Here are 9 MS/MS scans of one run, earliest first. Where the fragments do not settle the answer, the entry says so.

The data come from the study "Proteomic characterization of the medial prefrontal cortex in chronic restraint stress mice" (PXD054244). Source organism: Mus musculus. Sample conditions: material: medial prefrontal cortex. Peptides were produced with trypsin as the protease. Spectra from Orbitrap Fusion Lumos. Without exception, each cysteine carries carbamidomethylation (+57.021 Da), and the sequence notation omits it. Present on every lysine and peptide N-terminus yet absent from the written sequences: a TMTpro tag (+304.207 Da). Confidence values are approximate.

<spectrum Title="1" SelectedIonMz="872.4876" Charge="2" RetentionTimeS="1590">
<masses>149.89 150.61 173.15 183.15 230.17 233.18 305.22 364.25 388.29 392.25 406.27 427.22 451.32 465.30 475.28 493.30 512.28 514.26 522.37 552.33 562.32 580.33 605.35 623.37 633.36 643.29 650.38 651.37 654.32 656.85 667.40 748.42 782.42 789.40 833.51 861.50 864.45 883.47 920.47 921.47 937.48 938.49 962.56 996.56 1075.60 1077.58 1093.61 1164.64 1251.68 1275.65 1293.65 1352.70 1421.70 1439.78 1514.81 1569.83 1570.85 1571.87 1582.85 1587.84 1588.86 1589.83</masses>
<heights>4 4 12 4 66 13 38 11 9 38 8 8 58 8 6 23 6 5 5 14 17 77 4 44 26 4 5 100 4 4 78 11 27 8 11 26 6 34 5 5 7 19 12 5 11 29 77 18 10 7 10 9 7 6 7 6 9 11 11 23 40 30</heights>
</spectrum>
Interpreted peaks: {"451.32": "y1", "667.40": "y3", "782.42": "y4", "883.47": "y5", "996.56": "y6", "1093.61": "y7", "1164.64": "y8", "1251.68": "y9", "392.25": "b1", "493.30": "b2", "580.33": "b3", "651.37": "b4", "748.42": "b5", "861.50": "b6", "962.56": "b7", "1077.58": "b8", "1293.65": "b10", "650.38": "y3-NH3", "1075.60": "y7-H2O", "475.28": "b2-H2O", "562.32": "b3-H2O", "633.36": "b4-H2O", "1275.65": "b10-H2O", "364.25": "a1", "465.30": "a2", "552.33": "a3", "623.37": "a4", "833.51": "a6", "427.22": "int PLTD", "514.26": "int PLTDS", "643.29": "int PLTDSE", "305.22": "tag ion"}
Putative IDs:
* STSAPLTDSEK: 99%
Theoretical neutral mass: 1742.9547 Da; Precursor error: +3.4 ppm; Protein: Rho GTPase-activating protein 32 (Arhgap32, Q811P8)

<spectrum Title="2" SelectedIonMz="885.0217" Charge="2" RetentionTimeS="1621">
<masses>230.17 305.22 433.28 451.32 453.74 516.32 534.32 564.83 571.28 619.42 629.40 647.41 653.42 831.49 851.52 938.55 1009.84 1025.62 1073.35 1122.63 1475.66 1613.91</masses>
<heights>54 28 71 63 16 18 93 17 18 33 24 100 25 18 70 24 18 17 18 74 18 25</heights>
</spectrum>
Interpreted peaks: {"451.32": "y1", "653.42": "y3", "851.52": "y5", "938.55": "y6", "1122.63": "y8", "433.28": "b1", "534.32": "b2", "647.41": "b3", "831.49": "b5", "516.32": "b2-H2O", "629.40": "b3-H2O", "619.42": "a3", "305.22": "tag ion"}
Putative IDs:
* QTLPSSPTTTK: 99%
Theoretical neutral mass: 1768.0228 Da; Precursor error: +3.4 ppm; Protein: RNA-binding protein Nova-1 (Nova1, Q9JKN6)

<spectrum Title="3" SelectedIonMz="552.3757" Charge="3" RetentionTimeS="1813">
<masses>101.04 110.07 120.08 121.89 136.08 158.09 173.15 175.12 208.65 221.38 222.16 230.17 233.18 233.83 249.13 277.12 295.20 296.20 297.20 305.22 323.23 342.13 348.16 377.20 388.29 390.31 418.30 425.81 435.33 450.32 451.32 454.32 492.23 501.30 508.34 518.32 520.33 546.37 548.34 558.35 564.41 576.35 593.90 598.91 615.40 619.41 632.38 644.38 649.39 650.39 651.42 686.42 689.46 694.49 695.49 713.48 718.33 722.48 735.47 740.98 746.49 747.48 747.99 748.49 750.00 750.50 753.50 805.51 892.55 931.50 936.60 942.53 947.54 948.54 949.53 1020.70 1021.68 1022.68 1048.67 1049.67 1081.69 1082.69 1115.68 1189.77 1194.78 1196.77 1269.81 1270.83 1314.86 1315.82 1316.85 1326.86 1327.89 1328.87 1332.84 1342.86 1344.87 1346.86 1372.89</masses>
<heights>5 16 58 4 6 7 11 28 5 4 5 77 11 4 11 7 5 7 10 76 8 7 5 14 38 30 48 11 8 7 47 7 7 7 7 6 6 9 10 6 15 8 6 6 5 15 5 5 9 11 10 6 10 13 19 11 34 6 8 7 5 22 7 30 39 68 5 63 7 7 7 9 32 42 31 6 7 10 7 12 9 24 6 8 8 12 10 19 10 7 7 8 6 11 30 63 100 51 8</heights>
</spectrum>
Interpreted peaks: {"451.32": "y1", "564.41": "y2", "748.49": "y4", "805.51": "y5", "619.41": "y6(2+)", "418.30": "b1", "425.81": "b2(2+)", "454.32": "b3(2+)", "593.90": "b6-H2O(2+)", "390.31": "a1", "305.22": "tag ion"}
Putative IDs:
* LKGPSLK: 95%
Theoretical neutral mass: 1654.0963 Da; Precursor error: +5.4 ppm

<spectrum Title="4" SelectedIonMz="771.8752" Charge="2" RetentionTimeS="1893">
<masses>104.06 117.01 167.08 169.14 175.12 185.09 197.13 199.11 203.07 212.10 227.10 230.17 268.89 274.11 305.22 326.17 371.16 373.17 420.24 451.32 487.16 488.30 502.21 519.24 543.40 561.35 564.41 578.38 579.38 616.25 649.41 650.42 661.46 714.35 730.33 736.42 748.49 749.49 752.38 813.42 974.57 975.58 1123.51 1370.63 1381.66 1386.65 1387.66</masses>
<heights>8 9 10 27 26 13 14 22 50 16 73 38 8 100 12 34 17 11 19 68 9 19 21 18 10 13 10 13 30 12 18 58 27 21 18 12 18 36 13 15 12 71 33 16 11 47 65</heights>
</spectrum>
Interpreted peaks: {"175.12": "y1", "519.24": "y4", "730.33": "y6", "1123.51": "y9", "420.24": "b1", "714.35": "b3", "813.42": "b4", "502.21": "y4-NH3", "616.25": "y5-NH3"}
Putative IDs:
* DMYVPNPSCR: 90%
Theoretical neutral mass: 1541.7291 Da; Precursor error: +4.4 ppm; Protein: E3 ubiquitin-protein ligase HECTD3 (Hectd3, Q3U487)

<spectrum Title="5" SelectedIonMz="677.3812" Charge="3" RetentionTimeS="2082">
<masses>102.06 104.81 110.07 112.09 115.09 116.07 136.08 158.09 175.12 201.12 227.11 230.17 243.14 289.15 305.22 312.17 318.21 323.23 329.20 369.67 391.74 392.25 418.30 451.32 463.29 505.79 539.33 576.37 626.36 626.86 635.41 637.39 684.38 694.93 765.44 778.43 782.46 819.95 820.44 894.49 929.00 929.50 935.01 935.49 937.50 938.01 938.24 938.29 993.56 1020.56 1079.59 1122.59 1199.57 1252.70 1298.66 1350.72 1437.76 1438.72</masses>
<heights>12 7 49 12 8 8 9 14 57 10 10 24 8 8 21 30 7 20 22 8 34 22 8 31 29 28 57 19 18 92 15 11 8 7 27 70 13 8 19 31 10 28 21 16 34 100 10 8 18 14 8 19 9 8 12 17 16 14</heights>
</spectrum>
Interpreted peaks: {"175.12": "y1", "329.20": "y3", "539.33": "y5", "782.46": "y7", "391.74": "y7(2+)", "505.79": "y9(2+)", "1252.70": "y11", "626.86": "y11(2+)", "684.38": "y12(2+)", "819.95": "y15(2+)", "392.25": "b1", "463.29": "b2", "576.37": "b3", "778.43": "b5", "1020.56": "b7", "158.09": "y1-NH3", "312.17": "y3-NH3", "765.44": "y7-NH3", "894.49": "y8-NH3", "993.56": "y9-NH3", "1122.59": "y10-NH3", "1350.72": "y12-NH3", "1437.76": "y13-NH3", "201.12": "int IS", "243.14": "int IE", "102.06": "imm(E)", "112.09": "imm(R-NH3)", "305.22": "tag ion"}
Putative IDs:
* SAISDIEVESRPLPGR: 99%
Theoretical neutral mass: 2029.1129 Da; Precursor error: +4.4 ppm; Protein: Valine--tRNA ligase, mitochondrial (Vars2, Q3U2A8)

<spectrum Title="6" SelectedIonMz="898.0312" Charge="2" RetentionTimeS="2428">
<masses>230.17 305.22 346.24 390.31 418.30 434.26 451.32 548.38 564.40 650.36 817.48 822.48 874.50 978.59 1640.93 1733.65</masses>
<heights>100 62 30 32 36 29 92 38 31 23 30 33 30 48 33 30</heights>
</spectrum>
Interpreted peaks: {"451.32": "y1", "564.40": "y2", "822.48": "y4", "978.59": "y6", "418.30": "b1", "817.48": "b6", "874.50": "b7", "390.31": "a1", "305.22": "tag ion"}
Putative IDs:
* LGAGVDGVEEIK: 99%
Theoretical neutral mass: 1794.0384 Da; Precursor error: +5.3 ppm

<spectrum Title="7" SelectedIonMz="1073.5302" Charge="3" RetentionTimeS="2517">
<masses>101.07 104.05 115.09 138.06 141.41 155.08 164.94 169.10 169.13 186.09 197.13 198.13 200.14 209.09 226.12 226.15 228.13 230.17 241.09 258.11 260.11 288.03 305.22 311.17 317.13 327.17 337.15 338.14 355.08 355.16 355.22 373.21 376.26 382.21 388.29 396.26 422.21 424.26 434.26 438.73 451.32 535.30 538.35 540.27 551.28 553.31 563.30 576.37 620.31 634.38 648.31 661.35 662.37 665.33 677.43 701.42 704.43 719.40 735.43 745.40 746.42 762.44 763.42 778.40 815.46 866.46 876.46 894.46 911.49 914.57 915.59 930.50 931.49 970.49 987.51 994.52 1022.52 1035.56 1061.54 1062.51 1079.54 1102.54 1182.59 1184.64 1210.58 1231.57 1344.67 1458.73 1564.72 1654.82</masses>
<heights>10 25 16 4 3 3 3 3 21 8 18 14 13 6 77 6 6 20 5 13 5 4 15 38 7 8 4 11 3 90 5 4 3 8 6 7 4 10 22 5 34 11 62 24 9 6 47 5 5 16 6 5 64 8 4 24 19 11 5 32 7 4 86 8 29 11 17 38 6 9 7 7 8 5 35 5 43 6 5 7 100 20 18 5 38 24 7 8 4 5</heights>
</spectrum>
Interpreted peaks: {"451.32": "y1", "538.35": "y2", "701.42": "y3", "815.46": "y4", "930.50": "y5", "987.51": "y6", "1102.54": "y7", "1231.57": "y8", "1344.67": "y9", "1458.73": "y10", "1654.82": "y12", "434.26": "b1", "563.30": "b2", "662.37": "b3", "763.42": "b4", "894.46": "b5", "1022.52": "b6", "1079.54": "b7", "1210.58": "b8", "1564.72": "b11", "970.49": "y6-NH3", "745.40": "b4-H2O", "876.46": "b5-H2O", "1061.54": "b7-H2O", "1062.51": "b7-NH3", "535.30": "a2", "634.38": "a3", "735.43": "a4", "866.46": "a5", "994.52": "a6", "1182.59": "a8", "169.13": "int PV-CO", "186.09": "int QG", "197.13": "int PV", "198.13": "int PQ-CO", "200.14": "int NI-CO", "226.12": "int PQ", "228.13": "int NI", "258.11": "int QE", "260.11": "int MQ", "311.17": "int PVN", "317.13": "int MQG", "355.16": "int PQE", "424.26": "int PVNI", "551.28": "int PQEPV", "665.33": "int PQEPVN", "101.07": "imm(Q)", "104.05": "imm(M)", "305.22": "tag ion"}
Putative IDs:
* EEVTMQGMPQEPVNIEDGDNYSK: 99%
Theoretical neutral mass: 3217.5404 Da; Precursor error: +8.8 ppm; Protein: Ankyrin-2 (Ank2, Q8C8R3)

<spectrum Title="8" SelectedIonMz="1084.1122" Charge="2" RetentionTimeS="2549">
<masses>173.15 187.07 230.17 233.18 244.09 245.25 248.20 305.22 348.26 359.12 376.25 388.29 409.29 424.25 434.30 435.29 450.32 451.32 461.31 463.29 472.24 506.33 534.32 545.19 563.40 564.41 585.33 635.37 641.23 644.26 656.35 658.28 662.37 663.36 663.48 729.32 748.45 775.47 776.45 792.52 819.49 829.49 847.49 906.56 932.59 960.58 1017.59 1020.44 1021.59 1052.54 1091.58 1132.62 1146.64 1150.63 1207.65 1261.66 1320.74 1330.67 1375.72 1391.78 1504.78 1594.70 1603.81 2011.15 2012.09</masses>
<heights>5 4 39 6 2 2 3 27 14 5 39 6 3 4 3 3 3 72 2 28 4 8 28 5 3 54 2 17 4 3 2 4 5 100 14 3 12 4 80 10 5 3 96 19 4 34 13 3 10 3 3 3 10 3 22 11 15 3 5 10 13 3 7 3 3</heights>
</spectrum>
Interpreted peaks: {"451.32": "y1", "1207.65": "y7", "1320.74": "y8", "1391.78": "y9", "534.32": "b2", "776.45": "b4", "847.49": "b5", "960.58": "b6", "434.30": "y1-NH3", "663.36": "y3-NH3", "829.49": "b5-H2O", "506.33": "a2", "748.45": "a4", "819.49": "a5", "305.22": "tag ion"}
Putative IDs:
* QTLEALNYLHDNK: 80%

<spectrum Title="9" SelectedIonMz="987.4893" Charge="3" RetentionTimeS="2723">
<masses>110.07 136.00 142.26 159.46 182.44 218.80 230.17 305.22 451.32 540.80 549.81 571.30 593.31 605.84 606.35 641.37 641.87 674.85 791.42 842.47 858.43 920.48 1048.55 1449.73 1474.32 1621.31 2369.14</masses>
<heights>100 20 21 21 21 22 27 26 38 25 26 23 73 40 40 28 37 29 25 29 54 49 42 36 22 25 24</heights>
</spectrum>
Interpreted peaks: {"858.43": "y8", "1449.73": "y13", "920.48": "b5", "1048.55": "b6", "593.31": "b7(2+)", "110.07": "imm(H)", "305.22": "tag ion"}
Putative IDs:
* VCLQDQHYYSYVELPLACQGGR: 60%